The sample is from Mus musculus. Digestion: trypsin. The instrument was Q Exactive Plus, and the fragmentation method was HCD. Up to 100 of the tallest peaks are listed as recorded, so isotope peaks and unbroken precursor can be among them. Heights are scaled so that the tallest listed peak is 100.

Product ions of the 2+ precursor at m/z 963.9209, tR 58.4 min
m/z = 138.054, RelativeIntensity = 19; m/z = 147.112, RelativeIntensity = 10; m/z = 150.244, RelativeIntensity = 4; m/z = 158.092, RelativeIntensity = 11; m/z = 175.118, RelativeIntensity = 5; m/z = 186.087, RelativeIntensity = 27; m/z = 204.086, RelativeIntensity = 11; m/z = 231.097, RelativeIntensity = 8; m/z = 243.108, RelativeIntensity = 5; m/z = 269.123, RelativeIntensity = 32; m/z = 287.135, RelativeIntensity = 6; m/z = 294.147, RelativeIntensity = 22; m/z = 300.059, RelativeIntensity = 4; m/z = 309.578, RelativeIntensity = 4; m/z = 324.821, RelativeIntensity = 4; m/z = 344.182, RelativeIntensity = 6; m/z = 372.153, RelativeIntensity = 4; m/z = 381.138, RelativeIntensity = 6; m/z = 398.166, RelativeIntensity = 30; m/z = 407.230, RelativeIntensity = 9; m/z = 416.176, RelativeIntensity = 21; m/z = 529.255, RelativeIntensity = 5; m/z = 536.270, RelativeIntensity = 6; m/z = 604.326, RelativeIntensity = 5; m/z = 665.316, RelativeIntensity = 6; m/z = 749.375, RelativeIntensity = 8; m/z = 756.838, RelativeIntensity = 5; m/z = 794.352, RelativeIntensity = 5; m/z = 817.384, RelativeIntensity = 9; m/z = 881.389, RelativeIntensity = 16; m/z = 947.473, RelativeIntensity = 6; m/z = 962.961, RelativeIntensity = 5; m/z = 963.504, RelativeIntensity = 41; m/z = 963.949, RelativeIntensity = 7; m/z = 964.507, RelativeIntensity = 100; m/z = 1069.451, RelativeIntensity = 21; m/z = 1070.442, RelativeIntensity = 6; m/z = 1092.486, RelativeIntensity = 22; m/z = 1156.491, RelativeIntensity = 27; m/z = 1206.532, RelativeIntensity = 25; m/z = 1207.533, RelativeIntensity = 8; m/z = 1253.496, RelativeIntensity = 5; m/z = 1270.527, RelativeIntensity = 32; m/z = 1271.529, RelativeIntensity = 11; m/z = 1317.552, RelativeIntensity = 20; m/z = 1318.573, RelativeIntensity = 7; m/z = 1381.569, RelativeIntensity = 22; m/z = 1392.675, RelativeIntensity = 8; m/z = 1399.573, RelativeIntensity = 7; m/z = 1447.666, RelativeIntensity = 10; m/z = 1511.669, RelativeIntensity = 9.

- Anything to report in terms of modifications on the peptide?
  Yes (oxidation on M16).

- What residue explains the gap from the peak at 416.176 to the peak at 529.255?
  The gap amounts to 113.079; the matching residue is leucine or isoleucine (L/I) at residue mass 113.084.

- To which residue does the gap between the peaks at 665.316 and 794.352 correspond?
  The residue mass of glutamate (E) is 129.043, which matches the gap of 129.036.

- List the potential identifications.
  NATELQNSGMSEEELM(+15.99)K - 99%

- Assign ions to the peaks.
  147.112: y1; 294.147: y2; 407.230: y3; 536.270: y4; 665.316: y5; 794.352: y6; 881.389: y7; 1069.451: y9; 1156.491: y10; 1270.527: y11; 1511.669: y13; 186.087: b2; 287.135: b3; 416.176: b4; 529.255: b5; 1092.486: y10-CH4SO; 1206.532: y11-CH4SO; 1253.496: y11-NH3; 1381.569: y12-NH3; 1447.666: y13-CH4SO; 269.123: b3-H2O; 398.166: b4-H2O; 158.092: a2; 231.097: internal TE; 243.108: internal QN; 344.182: internal TEL; 1207.533: y11-CH4SO isotope; 1271.529: y11 isotope

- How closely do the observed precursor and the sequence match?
  The calculated m/z is 963.9246, so the error is -3.8 ppm.

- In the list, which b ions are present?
  b2, b3, b4 and b5.

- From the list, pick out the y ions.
  y1, y2, y3, y4, y5, y6, y7, y9, y10, y11 and y13.

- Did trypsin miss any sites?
  Missed cleavages: none.